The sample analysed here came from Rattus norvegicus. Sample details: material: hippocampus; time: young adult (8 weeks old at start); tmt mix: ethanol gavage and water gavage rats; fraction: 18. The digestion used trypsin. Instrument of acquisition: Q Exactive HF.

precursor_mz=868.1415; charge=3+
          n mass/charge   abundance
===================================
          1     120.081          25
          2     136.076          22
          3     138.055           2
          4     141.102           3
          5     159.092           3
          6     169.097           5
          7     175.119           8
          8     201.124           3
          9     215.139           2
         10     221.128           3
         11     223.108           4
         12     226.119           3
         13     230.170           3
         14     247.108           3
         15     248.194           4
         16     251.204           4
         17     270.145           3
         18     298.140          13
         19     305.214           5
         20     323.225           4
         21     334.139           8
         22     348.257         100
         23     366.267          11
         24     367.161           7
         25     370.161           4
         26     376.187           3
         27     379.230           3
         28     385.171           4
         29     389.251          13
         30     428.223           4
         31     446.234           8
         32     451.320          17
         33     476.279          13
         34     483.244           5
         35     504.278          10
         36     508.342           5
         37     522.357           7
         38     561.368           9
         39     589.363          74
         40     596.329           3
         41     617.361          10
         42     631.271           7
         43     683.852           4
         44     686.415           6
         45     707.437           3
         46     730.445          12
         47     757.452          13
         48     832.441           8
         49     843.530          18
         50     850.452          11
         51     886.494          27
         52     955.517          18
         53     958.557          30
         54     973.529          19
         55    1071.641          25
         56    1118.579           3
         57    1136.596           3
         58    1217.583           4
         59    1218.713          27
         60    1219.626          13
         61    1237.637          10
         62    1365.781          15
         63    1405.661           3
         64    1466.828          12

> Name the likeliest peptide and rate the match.
(+304.21)-GNIPAESYTFFIDILLDTIR (0.99)

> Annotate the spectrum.
F immonium = 120.081, Y immonium = 136.076, PA-CO internal = 141.102, PA internal = 169.097, y1 = 175.119, TI internal = 215.139, PAE internal = 298.140, cleaved tag = 305.214, FID internal = 376.187, PAES internal = 385.171, y3 = 389.251, b2 = 476.279, y4 = 504.278, a3 = 561.368, b3 = 589.363, y5 = 617.361, b4 = 686.415, y6 = 730.445, b5 = 757.452, y7 = 843.530, y14-NH3²⁺ = 850.452, b6 = 886.494, b7-H2O = 955.517, y8 = 958.557, b7 = 973.529, y9 = 1071.641, b8-H2O = 1118.579, b8 = 1136.596, y10 = 1218.713, b9-H2O = 1219.626, b9 = 1237.637, y11 = 1365.781, y12 = 1466.828

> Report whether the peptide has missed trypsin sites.
None present.

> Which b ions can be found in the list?
b2, b3, b4, b5, b6, b7, b8 and b9.